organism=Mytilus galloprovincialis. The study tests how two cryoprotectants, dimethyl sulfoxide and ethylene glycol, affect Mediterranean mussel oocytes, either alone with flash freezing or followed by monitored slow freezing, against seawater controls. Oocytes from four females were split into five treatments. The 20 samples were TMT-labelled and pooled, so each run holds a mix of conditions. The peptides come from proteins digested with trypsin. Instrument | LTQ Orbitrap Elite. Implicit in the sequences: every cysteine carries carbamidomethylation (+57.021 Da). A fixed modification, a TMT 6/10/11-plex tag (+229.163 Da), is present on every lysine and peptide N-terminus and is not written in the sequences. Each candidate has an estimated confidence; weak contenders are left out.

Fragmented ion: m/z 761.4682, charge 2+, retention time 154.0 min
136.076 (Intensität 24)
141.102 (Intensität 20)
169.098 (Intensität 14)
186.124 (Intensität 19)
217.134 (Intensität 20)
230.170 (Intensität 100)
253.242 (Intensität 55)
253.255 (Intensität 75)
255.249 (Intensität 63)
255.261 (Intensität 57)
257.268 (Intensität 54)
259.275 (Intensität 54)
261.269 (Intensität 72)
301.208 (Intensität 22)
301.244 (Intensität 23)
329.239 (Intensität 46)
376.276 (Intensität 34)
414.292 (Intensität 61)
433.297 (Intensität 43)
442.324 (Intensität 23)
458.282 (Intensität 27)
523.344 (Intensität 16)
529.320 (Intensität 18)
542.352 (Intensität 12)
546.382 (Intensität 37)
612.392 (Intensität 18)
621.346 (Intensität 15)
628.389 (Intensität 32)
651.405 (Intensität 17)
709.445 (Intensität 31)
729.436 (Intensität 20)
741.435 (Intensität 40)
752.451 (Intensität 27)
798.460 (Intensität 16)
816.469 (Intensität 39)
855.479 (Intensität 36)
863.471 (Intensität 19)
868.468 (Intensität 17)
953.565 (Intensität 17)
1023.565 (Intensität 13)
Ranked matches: {"VEYIELLGK": "near certain, 99%"}
Mods: only the fixed ones; Monoisotopic mass: 1520.9220 Da; Error: -0.1 ppm; Bonds covered: 7 of 8; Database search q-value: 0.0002; Observed mass: 1520.922 Da
Identified fragments: 230.17 (tag ion) | 329.24 (b1) | 433.30 (y2) | 546.38 (y3) | 376.28 (y1) | 458.28 (b2) | 136.08 (immonium Y) | 301.24 (a1) | 863.47 (b5) | 621.35 (b3)